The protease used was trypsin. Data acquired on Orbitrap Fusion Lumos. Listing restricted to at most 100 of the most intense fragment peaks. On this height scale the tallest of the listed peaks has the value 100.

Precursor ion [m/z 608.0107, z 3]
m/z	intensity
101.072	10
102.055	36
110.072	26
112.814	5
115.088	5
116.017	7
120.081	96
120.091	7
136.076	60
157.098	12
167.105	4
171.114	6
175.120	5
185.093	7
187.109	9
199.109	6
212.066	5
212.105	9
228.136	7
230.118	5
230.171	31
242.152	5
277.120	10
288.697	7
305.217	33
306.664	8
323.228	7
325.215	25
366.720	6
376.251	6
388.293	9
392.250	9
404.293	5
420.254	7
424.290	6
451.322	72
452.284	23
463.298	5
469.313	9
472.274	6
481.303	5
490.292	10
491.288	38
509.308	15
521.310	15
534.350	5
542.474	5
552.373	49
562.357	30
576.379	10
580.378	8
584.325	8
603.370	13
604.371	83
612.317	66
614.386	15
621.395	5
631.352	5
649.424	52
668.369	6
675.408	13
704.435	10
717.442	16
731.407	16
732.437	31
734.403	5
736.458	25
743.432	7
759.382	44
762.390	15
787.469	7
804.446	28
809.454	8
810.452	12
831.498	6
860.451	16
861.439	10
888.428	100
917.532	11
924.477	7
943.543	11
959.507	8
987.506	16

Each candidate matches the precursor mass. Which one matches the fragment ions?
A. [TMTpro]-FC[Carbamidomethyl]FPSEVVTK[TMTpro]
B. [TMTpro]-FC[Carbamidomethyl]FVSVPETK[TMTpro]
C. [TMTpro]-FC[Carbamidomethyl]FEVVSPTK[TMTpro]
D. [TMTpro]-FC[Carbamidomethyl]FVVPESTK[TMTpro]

Answer: C
Matched b and y ions per candidate: 5 for A, 5 for B, 10 for C and 5 for D.

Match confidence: near certain, 99%
Labelled peaks:
102.055: imm E
120.081: imm F
305.217: tag ion
325.215: y3^2
424.290: a1
451.322: y1
452.284: b1
552.373: y2
584.325: a2
612.317: b2
649.424: y3
736.458: y4
759.382: b3
888.428: b4
959.507: a5
987.506: b5